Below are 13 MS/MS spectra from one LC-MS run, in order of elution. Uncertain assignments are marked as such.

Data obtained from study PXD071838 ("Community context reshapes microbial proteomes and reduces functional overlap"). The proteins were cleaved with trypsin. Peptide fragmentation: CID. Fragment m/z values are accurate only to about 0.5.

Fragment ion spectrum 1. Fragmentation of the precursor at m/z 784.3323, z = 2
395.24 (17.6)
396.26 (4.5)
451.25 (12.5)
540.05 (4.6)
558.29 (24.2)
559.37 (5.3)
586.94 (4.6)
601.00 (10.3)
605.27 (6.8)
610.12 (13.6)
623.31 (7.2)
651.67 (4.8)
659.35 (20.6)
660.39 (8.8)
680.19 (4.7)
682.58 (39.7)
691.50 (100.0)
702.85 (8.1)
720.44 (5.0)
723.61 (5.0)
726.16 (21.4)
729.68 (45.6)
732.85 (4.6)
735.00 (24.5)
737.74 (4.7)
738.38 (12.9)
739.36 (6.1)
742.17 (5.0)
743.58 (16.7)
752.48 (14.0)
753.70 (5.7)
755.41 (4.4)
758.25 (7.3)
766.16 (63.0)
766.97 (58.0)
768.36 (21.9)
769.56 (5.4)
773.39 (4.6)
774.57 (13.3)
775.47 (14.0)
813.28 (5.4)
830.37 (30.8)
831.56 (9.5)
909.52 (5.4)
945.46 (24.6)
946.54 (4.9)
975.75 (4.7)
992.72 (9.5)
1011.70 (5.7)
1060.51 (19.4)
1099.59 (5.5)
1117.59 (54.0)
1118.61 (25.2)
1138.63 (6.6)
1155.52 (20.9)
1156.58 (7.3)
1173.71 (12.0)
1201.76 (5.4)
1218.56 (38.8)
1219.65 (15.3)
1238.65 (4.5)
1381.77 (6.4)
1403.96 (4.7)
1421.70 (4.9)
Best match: VSYTGDN[Deamidated]GNTYTM[Oxidation]K
Chance of being right: 99%
Could also be: n/a
Protein: Putative cell wall binding repeat-containing protein (SAMN02745229_04032, A0A1M6G673)
Ion assignments: 395.24 y3, 558.29 y4, 659.35 y5, 773.39 y6, 830.37 y7, 945.46 y8, 1060.51 y9, 1117.59 y10, 1218.56 y11, 610.12 y11++, 691.50 y12++, 735.00 y13++, 451.25 b4, 623.31 b6, 738.38 b7, 909.52 b9, 1421.70 b13, 755.41 y6-H2O, 1099.59 y10-H2O, 601.00 y11-H2O++, 605.27 b6-H2O, 720.44 b7-H2O, 1155.52 b11-H2O, 775.47 parent-H2O++, 396.26 y3 13C, 660.39 y5 13C, 739.36 b7 13C, 831.56 y7 13C, 946.54 y8 13C, 1118.61 y10 13C, 1219.65 y11 13C

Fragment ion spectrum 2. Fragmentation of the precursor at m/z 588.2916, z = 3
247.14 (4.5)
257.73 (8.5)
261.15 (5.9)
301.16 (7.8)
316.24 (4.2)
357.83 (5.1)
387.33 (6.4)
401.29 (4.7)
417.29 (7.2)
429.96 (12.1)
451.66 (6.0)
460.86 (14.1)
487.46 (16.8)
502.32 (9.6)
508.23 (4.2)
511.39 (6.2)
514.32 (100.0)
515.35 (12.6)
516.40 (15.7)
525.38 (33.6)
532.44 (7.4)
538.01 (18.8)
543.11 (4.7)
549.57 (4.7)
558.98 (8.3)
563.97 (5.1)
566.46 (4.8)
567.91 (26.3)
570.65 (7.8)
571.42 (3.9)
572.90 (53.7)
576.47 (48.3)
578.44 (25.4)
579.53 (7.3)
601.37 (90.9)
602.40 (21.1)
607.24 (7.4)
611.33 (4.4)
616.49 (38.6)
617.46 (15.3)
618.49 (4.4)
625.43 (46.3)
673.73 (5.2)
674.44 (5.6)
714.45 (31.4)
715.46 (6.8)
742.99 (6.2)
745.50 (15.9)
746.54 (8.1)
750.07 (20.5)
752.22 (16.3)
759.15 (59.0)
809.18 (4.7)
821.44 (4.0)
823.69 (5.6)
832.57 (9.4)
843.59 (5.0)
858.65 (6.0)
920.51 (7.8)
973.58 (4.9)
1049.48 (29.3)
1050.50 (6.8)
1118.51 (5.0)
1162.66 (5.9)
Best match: VFTREN[Deamidated]GDELSPGVNK
Chance of being right: 95%
Could also be: n/a
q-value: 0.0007; Protein: DNA-directed RNA polymerase subunit beta (rpoB, A0A1M5ZRY5)
Ion assignments: 261.15 y2, 417.29 y4, 514.32 y5, 257.73 y5++, 601.37 y6, 301.16 y6++, 714.45 y7, 357.83 y7++, 843.59 y8, 508.23 y10++, 759.15 y14++, 832.57 y15++, 247.14 b2, 920.51 b8, 460.86 b8++, 1049.48 b9, 525.38 b9++, 1162.66 b10, 625.43 b11++, 752.22 b14++, 809.18 b15++, 750.07 y14-H2O++, 516.40 b9-H2O++, 572.90 b10-H2O++, 616.49 b11-H2O++, 515.35 y5 13C, 602.40 y6 13C, 715.46 y7 13C, 1050.50 b9 13C

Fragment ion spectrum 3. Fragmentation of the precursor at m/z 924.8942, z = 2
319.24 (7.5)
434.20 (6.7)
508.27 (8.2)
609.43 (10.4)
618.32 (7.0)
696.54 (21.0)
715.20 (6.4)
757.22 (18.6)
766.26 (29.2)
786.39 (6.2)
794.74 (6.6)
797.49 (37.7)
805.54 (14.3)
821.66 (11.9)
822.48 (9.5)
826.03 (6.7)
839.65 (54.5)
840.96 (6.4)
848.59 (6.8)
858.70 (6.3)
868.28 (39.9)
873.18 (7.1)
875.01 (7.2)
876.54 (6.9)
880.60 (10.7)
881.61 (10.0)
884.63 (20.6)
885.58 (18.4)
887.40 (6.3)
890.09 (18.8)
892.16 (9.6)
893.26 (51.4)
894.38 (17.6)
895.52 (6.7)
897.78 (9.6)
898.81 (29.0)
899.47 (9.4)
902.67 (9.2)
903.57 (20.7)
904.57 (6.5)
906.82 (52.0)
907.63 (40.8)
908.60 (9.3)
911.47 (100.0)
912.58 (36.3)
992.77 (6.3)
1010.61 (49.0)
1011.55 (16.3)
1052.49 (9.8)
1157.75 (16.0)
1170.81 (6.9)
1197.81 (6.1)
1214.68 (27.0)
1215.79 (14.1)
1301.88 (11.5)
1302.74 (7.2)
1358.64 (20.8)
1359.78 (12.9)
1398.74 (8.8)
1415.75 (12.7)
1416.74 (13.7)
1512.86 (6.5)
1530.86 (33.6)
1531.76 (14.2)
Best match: NGFN[Deamidated]GGSGFVNTSTM[Oxidation]DAR
Chance of being right: 95%
Could also be: n/a
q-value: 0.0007; Protein: Beta-xylanase (SAMN02745229_03062, A0A1M6B0Z7)
Ion assignments: 508.27 y4, 609.43 y5, 696.54 y6, 797.49 y7, 911.47 y8, 1010.61 y9, 1157.75 y10, 1214.68 y11, 1301.88 y12, 1358.64 y13, 1415.75 y14, 1530.86 y15, 766.26 y15++, 868.28 y17++, 319.24 b3, 434.20 b4, 1052.49 b11, 992.77 y9-H2O, 1197.81 y11-NH3, 1398.74 y14-NH3, 1512.86 y15-H2O, 618.32 b7-NH3, 839.65 y16++ or b9, 912.58 y8 13C, 1011.55 y9 13C, 1215.79 y11 13C, 1302.74 y12 13C, 1359.78 y13 13C, 1416.74 y14 13C, 1531.76 y15 13C

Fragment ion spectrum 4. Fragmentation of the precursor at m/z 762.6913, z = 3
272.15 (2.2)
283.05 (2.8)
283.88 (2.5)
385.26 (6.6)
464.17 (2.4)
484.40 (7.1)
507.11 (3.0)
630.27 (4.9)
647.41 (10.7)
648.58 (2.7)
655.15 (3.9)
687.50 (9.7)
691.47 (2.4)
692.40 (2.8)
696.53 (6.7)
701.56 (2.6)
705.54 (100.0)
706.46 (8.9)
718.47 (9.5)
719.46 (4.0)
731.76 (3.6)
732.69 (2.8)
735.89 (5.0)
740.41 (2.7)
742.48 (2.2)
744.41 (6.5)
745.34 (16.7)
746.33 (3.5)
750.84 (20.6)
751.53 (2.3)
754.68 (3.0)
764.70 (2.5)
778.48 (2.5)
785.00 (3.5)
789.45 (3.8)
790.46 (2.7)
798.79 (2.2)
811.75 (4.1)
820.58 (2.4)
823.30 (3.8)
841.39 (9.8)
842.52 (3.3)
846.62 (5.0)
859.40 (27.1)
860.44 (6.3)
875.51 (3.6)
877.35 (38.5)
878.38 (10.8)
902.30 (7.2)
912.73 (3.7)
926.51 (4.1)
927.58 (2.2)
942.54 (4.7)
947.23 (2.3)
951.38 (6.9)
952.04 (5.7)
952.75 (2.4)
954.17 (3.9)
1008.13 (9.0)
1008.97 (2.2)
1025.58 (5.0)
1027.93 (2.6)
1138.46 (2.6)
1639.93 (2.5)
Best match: SSGGGGGGSSSVPYN[Deamidated]STGAAYVIPR
Chance of being right: 85%
Could also be: another sequence or form - 15%
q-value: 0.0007; Protein: Uncharacterized protein (SAMN02745229_02035, A0A1M5Z7X2)
Ion assignments: 385.26 y3, 484.40 y4, 647.41 y5, 718.47 y6, 789.45 y7, 846.62 y8, 705.54 y13++, 1027.93 y22++, 877.35 b12, 785.00 b19++, 820.58 b20++, 951.38 b22++, 1008.13 b23++, 859.40 b12-H2O, 740.41 b18-H2O++, 648.58 y5 13C, 719.46 y6 13C, 860.44 b12-H2O 13C, 878.38 b12 13C

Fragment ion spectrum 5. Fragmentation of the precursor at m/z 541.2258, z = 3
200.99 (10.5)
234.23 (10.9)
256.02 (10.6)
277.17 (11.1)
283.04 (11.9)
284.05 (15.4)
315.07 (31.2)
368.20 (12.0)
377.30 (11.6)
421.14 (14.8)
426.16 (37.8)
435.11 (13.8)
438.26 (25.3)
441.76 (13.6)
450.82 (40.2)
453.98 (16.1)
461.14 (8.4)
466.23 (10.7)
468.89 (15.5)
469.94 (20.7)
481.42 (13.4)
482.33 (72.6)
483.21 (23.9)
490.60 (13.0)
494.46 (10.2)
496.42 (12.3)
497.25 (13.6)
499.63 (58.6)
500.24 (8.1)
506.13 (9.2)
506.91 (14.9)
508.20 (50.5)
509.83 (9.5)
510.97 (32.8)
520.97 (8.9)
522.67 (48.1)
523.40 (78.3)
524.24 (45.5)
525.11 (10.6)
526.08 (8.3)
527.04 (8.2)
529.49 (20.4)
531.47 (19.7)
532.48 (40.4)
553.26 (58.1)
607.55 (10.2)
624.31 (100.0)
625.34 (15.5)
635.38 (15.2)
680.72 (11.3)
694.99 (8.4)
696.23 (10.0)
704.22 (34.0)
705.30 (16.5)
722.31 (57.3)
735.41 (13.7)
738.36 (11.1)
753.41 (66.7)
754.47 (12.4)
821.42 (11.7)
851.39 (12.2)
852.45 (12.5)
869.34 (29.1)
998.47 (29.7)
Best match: NFEDESFEAN[Deamidated]GFSK
Chance of being right: 99%
Could also be: n/a
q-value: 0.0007; Protein: DNA-directed RNA polymerase subunit beta (rpoB, A0A1M5ZRY5)
Ion assignments: 438.26 y4, 553.26 y5, 277.17 y5++, 624.31 y6, 753.41 y7, 377.30 y7++, 450.82 y8++, 494.46 y9++, 680.72 y12++, 506.13 b4, 635.38 b5, 722.31 b6, 869.34 b7, 435.11 b7++, 998.47 b8, 499.63 b8++, 694.99 b12++, 738.36 b13++, 704.22 b6-H2O, 851.39 b7-H2O, 426.16 b7-H2O++, 234.23 y2 or a2, 625.34 y6 13C

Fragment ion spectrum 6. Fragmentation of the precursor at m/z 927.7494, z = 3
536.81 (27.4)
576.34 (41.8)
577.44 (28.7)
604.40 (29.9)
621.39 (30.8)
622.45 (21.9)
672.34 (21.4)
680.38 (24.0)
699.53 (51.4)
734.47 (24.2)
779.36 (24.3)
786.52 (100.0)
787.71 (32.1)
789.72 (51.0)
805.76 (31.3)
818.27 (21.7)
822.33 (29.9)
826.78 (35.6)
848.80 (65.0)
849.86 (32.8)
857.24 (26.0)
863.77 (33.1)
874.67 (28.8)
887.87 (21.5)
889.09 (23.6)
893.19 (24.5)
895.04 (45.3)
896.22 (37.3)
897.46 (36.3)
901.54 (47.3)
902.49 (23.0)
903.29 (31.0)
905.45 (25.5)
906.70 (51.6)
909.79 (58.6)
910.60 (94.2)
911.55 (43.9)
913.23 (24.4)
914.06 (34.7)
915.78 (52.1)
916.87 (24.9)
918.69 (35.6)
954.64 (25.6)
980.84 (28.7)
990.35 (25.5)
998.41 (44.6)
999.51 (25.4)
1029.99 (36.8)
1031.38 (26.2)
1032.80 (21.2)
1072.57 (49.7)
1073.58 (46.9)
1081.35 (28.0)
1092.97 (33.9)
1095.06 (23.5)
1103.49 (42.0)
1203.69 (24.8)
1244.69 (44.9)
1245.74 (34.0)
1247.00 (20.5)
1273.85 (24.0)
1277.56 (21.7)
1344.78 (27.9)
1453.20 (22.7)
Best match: DKYTITYM[Oxidation]DGAYVDGN[Deamidated]GNPISEANR
Chance of being right: 70%
Could also be: DKYTITYM[Oxidation]DGAYVDGNGN[Deamidated]PISEANR - 25%
Protein: Listeria/Bacterioides repeat-containing protein (SAMN02745229_03511, A0A1M6DFM6)
Ion assignments, assuming the first: 576.34 y5, 786.52 y7, 1072.57 y10, 536.81 y10++, 1244.69 y12, 789.72 y15++, 1081.35 y20++, 621.39 b5, 826.78 b14++, 913.23 b16++, 998.41 b18++, 1103.49 b20++, 1247.00 b23++, 604.40 b5-NH3, 672.34 y13++ or y6-NH3, 818.27 y16++ or b14-H2O++, 787.71 y7 13C, 1245.74 y12 13C

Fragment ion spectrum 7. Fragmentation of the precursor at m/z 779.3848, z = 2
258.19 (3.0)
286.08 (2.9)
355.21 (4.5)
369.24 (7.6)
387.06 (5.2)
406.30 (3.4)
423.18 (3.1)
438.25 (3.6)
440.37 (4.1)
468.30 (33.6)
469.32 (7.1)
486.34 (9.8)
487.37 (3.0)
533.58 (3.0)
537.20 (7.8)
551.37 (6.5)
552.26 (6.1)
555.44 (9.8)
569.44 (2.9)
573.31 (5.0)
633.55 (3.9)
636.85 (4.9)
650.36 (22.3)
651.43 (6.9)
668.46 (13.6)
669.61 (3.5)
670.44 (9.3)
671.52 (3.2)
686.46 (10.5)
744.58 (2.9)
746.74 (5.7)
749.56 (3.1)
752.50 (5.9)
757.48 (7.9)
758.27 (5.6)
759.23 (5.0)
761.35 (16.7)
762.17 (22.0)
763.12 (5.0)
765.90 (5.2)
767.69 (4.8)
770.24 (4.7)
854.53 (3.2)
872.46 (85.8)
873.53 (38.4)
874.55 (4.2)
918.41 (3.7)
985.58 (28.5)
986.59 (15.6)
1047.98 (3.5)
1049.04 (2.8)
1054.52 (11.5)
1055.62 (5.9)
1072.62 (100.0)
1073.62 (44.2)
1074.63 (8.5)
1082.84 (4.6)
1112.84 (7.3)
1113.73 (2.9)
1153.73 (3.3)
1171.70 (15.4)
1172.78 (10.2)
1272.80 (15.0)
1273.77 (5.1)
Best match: N[Deamidated]GITVSLN[Deamidated]STYTGTK
Chance of being right: 95%
Could also be: n/a
Protein: Listeria/Bacterioides repeat-containing protein (SAMN02745229_03511, A0A1M6DFM6)
Ion assignments: 406.30 y4, 569.44 y5, 670.44 y6, 757.48 y7, 872.46 y8, 985.58 y9, 1072.62 y10, 1171.70 y11, 1272.80 y12, 286.08 b3, 486.34 b5, 573.31 b6, 686.46 b7, 551.37 y5-H2O, 854.53 y8-H2O, 1054.52 y10-H2O, 1153.73 y11-H2O, 369.24 b4-H2O, 468.30 b5-H2O, 555.44 b6-H2O, 668.46 b7-H2O, 258.19 a3, 487.37 b5 13C, 669.61 b7-H2O 13C, 671.52 y6 13C, 873.53 y8 13C, 986.59 y9 13C, 1073.62 y10 13C, 1172.78 y11 13C, 1273.77 y12 13C

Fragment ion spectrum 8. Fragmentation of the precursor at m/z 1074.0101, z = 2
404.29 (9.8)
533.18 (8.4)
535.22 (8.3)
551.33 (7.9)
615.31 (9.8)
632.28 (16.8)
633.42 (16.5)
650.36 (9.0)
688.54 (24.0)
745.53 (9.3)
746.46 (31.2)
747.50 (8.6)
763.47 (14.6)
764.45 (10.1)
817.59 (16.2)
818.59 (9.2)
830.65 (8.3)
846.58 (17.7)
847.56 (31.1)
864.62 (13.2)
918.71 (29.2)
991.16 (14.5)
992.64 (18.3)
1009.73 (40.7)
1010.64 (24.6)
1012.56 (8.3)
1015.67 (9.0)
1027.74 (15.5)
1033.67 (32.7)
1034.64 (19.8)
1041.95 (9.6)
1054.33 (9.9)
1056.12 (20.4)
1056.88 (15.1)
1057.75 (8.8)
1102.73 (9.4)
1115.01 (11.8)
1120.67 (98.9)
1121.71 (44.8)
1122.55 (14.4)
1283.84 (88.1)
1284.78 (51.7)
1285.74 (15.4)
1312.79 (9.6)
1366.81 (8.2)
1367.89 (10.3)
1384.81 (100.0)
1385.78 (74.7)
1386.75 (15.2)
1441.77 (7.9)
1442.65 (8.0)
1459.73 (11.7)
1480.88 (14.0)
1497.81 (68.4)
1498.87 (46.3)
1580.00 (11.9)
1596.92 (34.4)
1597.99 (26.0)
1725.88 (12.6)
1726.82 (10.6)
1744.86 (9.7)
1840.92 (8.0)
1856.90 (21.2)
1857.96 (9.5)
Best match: NN[Deamidated]TGYVLTYSDTEGNIIGSK
Chance of being right: 55%
Could also be: N[Deamidated]NTGYVLTYSDTEGNIIGSK - 40%
Protein: Putative cell wall binding repeat-containing protein (SAMN02745229_04032, A0A1M6G673)
Ion assignments, assuming the first: 404.29 y4, 688.54 y7, 817.59 y8, 918.71 y9, 1033.67 y10, 1120.67 y11, 1283.84 y12, 1384.81 y13, 1497.81 y14, 1596.92 y15, 551.33 b5, 650.36 b6, 763.47 b7, 864.62 b8, 1027.74 b9, 1459.73 b13, 1856.90 b17, 1015.67 y10-H2O, 1102.73 y11-H2O, 1366.81 y13-H2O, 1480.88 y14-NH3, 1580.00 y15-NH3, 745.53 b7-H2O, 746.46 b7-NH3, 846.58 b8-H2O, 847.56 b8-NH3, 1009.73 b9-H2O, 1312.79 b12-H2O, 1441.77 b13-H2O, 1442.65 b13-NH3, 1725.88 b16-H2O, 747.50 b7-NH3 13C, 818.59 y8 13C, 1034.64 y10 13C, 1121.71 y11 13C, 1284.78 y12 13C, 1385.78 y13 13C, 1498.87 y14 13C, 1597.99 y15 13C, 1726.82 b16-H2O 13C, 1857.96 b17 13C

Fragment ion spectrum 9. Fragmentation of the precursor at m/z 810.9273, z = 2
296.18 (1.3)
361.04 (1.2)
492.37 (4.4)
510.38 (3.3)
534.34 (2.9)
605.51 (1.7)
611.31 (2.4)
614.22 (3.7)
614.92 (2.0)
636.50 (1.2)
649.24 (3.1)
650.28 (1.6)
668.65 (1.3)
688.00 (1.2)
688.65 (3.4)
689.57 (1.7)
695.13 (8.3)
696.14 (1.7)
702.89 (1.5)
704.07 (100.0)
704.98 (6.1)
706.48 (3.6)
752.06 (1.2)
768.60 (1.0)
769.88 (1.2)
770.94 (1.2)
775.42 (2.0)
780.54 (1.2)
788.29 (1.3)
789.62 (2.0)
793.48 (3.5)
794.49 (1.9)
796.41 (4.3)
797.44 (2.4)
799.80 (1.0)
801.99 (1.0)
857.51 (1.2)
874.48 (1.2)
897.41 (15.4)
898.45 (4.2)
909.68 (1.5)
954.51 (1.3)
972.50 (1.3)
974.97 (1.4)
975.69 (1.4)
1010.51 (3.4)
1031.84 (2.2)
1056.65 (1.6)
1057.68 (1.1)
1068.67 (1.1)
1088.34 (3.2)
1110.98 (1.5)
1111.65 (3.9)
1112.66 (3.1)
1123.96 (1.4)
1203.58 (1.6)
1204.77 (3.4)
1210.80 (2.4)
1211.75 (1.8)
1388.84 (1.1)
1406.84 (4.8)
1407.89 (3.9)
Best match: TIPVVTITFDNN[Deamidated]SAK
Chance of being right: 50%
Could also be: TIPVVTITFDN[Deamidated]NSAK - 45%
Protein: Ig-like domain (Group 3) (SAMN02745229_03264, A0A1M6C3D4)
Ion assignments, assuming the first: 534.34 y5, 649.24 y6, 796.41 y7, 897.41 y8, 1010.51 y9, 1111.65 y10, 1210.80 y11, 1406.84 y13, 704.07 y13++, 510.38 b5, 611.31 b6, 695.13 y13-H2O++, 492.37 b5-H2O, 706.48 b7-H2O, 650.28 y6 13C, 797.44 y7 13C, 898.45 y8 13C, 1112.66 y10 13C, 1211.75 y11 13C, 1407.89 y13 13C

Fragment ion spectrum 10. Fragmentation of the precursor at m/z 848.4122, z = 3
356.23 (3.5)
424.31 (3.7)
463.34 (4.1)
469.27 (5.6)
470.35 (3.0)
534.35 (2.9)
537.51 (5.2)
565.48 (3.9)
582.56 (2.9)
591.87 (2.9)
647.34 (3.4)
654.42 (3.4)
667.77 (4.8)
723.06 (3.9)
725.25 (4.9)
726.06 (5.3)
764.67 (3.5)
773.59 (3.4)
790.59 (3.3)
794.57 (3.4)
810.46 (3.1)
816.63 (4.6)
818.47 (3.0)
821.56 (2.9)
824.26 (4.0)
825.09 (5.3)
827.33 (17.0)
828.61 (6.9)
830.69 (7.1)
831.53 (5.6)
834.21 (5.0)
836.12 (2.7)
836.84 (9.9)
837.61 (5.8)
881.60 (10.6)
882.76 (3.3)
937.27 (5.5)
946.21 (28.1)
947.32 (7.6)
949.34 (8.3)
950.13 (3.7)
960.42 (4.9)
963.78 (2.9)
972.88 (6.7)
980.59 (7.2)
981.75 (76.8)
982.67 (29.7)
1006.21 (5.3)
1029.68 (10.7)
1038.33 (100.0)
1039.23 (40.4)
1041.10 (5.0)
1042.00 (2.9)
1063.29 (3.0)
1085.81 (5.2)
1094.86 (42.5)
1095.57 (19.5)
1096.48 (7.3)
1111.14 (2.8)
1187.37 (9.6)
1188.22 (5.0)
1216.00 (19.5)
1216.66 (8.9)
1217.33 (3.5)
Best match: IGGQILAEDVVDETTGEM[Oxidation]LASAGTK + a sodium ion in place of a proton (+21.982 Da) (site open)
Chance of being right: 90%
Could also be: n/a
Protein: DNA-directed RNA polymerase subunit beta (rpoB, A0A1M5ZRY5)
Ion assignments: 463.34 y5, 534.35 y6, 647.34 y7, 980.59 y10, 591.87 y12++, 881.60 y17++, 946.21 y18++, 981.75 y19++, 1038.33 y20++, 1094.86 y21++, 1187.37 y23++, 1216.00 y24++, 356.23 b4, 469.27 b5, 1095.57 b11, 949.34 b18++, 1096.48 b11 13C

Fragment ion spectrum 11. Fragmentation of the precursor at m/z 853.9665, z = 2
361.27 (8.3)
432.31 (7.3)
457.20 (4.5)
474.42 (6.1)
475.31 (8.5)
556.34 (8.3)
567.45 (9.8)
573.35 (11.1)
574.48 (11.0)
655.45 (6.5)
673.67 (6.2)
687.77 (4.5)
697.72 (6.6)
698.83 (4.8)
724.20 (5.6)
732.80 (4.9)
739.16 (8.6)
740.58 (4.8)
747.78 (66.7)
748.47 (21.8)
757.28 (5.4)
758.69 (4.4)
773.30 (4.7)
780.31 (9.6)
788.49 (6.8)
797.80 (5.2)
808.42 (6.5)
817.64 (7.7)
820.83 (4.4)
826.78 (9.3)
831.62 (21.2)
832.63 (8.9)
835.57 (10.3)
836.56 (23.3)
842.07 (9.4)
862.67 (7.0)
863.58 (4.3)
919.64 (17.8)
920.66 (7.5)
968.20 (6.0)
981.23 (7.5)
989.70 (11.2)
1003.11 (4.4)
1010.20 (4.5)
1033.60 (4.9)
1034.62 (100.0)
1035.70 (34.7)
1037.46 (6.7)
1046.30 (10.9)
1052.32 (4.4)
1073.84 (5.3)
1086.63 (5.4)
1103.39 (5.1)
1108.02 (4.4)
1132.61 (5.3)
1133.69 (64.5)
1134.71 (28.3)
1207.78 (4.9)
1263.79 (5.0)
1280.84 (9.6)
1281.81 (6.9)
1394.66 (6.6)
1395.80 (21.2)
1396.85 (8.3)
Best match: LVVN[Deamidated]FVN[Deamidated]GDTTIATIK
Chance of being right: 85%
Could also be: another sequence or form - 15%
Protein: Listeria/Bacterioides repeat-containing protein (SAMN02745229_03511, A0A1M6DFM6)
Ion assignments: 361.27 y3, 432.31 y4, 862.67 y8, 919.64 y9, 1034.62 y10, 1133.69 y11, 567.45 y11++, 1280.84 y12, 1395.80 y13, 788.49 b7, 1263.79 y12-NH3, 739.16 y14-H2O++, 556.34 b5-H2O, 655.45 b6-H2O, 817.64 a8, 1033.60 a10, 747.78 y14++ or y7, 863.58 y8 13C, 920.66 y9 13C, 1035.70 y10 13C, 1134.71 y11 13C, 1281.81 y12 13C, 1396.85 y13 13C

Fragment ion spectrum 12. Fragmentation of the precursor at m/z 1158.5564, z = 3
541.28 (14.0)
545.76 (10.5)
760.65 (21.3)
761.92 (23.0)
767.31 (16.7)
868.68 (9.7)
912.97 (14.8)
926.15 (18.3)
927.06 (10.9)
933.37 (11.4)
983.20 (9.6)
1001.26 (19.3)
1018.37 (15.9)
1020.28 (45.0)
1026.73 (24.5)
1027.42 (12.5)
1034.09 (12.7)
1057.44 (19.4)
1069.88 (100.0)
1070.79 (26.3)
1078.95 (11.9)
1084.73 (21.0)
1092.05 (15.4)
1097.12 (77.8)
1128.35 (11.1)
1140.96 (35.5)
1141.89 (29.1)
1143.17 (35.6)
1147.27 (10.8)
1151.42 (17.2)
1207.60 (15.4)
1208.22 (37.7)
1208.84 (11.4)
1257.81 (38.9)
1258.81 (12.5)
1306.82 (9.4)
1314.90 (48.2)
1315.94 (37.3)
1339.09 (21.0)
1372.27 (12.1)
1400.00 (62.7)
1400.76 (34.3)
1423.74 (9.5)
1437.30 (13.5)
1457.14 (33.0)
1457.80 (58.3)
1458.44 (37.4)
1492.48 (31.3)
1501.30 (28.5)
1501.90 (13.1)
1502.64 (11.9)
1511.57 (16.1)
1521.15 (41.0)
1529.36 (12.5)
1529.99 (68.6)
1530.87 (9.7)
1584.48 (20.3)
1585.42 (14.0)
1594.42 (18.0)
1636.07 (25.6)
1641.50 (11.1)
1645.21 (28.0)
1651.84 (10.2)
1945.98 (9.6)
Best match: SVTEGSNGIDVIYSSLDTDTN[Deamidated]ITSTQTAVDGRR
Chance of being right: 55%
Could also be: SVTEGSNGIDVIYSSLDTDTNITSTQ[Deamidated]TAVDGRR - 15%; another sequence or form - 30%
Ion assignments, assuming the first: 545.76 y10++, 983.20 y18++, 1026.73 y19++, 1069.88 y20++, 1151.42 y21++, 1208.22 y22++, 1257.81 y23++, 1314.90 y24++, 1400.00 y26++, 1457.14 y27++, 1529.36 y29++, 1020.28 y29+++, 1641.50 b32-H2O++

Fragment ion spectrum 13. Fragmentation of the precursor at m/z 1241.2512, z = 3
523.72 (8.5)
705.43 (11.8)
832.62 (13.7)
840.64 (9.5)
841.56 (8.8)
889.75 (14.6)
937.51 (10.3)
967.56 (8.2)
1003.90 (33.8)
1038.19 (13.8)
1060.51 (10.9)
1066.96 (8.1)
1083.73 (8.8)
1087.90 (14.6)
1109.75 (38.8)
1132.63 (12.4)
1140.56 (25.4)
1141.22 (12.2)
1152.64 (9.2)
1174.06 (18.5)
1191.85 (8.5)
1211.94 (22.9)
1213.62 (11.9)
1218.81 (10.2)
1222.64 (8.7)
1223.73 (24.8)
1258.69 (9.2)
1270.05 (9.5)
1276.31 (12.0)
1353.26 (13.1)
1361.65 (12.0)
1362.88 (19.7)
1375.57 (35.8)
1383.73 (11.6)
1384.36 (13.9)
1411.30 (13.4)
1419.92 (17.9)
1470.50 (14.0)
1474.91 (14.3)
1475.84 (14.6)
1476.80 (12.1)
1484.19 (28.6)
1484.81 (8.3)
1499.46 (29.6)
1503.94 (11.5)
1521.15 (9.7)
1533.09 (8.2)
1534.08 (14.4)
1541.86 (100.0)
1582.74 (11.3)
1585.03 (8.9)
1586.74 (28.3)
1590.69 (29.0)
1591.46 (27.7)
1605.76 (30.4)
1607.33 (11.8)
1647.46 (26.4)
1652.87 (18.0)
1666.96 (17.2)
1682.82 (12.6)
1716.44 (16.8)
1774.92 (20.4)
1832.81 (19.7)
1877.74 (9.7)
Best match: IGSVALVDEAGNLTYVIKGDTEDEN[Deamidated]YNNYTATDR
Chance of being right: 40%
Could also be: IGSVALVDEAGNLTYVIKGDTEDENYNN[Deamidated]YTATDR - 25%; IGSVALVDEAGNLTYVIKGDTEDENYN[Deamidated]NYTATDR - 20%; another sequence or form - 15%
Protein: Ig-like domain (Group 3) (SAMN02745229_03264, A0A1M6C3D4)
Ion assignments, assuming the first: 1361.65 y11, 1605.76 y13, 1003.90 y17++, 1060.51 y18++, 1109.75 y19++, 1191.85 y20++, 1384.36 y24++, 1419.92 y25++, 1484.19 y26++, 1541.86 y27++, 1503.94 b15, 1222.64 b13-NH3, 937.51 b10-H2O or y8-NH3